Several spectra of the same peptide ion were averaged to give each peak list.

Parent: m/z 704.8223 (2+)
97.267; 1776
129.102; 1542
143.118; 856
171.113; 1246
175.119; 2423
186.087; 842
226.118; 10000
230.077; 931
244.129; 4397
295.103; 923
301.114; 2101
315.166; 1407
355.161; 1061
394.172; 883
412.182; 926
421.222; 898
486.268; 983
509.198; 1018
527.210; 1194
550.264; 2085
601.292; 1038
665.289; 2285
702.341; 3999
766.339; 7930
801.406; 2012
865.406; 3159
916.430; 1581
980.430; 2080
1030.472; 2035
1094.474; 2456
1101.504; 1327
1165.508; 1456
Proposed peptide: GSVANDVTDEM(+15.99)VR 99%
Mods: oxidation on M11
Molecular formula: C55H93N17O24S
Calculated mass: 1407.6300 Da
Bond coverage: 9 of 12
Ion assignments: 175.119: y1+ | 421.222: y3+ | 550.264: y4+ | 665.289: y5+ | 766.339: y6+ | 865.406: y7+ | 980.430: y8+ | 1094.474: y9+ | 1165.508: y10+ | 244.129: b3+ | 315.166: b4+ | 486.268: y4-CH4SO+ | 601.292: y5-CH4SO+ | 702.341: y6-CH4SO+ | 801.406: y7-CH4SO+ | 916.430: y8-CH4SO+ | 1030.472: y9-CH4SO+ | 1101.504: y10-CH4SO+ | 226.118: b3-H2O+ | 412.182: b5-NH3+ | 527.210: b6-NH3+ | 143.118: internal VA-CO | 171.113: internal VA | 186.087: internal AN | 230.077: internal ND | 301.114: internal AND

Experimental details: Species: Escherichia coli. Tandem mass spectra were obtained by HCD.